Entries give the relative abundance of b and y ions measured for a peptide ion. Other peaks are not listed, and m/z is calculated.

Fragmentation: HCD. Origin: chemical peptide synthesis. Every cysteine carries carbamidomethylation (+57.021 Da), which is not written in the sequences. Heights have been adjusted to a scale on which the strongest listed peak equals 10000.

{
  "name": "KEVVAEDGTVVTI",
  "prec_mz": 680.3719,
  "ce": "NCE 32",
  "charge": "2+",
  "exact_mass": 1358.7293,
  "masses": [132.102, 233.150, 258.145, 332.218, 357.213, 456.282, 465.232, 514.767, 527.319, 614.825, 656.361, 771.388, 828.410, 929.457, 1028.526, 1127.594, 1228.642],
  "heights": [1500, 10000, 400, 600, 1000, 1100, 600, 200, 700, 800, 800, 800, 500, 3000, 3701, 1700, 100],
  "ann": ["y1", "y2", "b2", "y3", "b3", "b4", "b9++", "b10++", "b5", "b12++", "b6", "b7", "b8", "b9", "b10", "b11", "b12"]
}

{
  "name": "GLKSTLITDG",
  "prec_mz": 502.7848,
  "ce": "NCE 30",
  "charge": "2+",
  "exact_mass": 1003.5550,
  "masses": [171.113, 191.066, 292.114, 299.208, 300.689, 357.231, 386.240, 405.198, 407.755, 487.287, 600.372, 713.456, 814.503, 834.457],
  "heights": [800, 9302, 7300, 400, 200, 200, 500, 700, 1801, 1000, 10000, 6899, 2100, 1100],
  "ann": ["b2", "y2", "y3", "b3", "b6++", "b7++", "b4", "y4", "b8++", "b5", "b6", "b7", "b8", "y8"]
}

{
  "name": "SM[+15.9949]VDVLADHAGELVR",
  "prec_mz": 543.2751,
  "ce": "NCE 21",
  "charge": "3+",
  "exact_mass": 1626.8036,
  "masses": [235.075, 334.143, 391.219, 448.733, 449.170, 484.251, 492.726, 528.245, 540.793, 548.238, 573.336, 590.328, 644.373, 647.841, 697.375, 770.893],
  "heights": [2700, 800, 200, 300, 300, 600, 200, 200, 1400, 200, 300, 1000, 200, 4299, 10000, 100],
  "ann": ["b2", "b3", "y7++", "y8++", "b4", "y9++", "b9++", "b10++", "y10++", "b5", "y5", "y11++", "y6", "y12++", "y13++", "y14++"]
}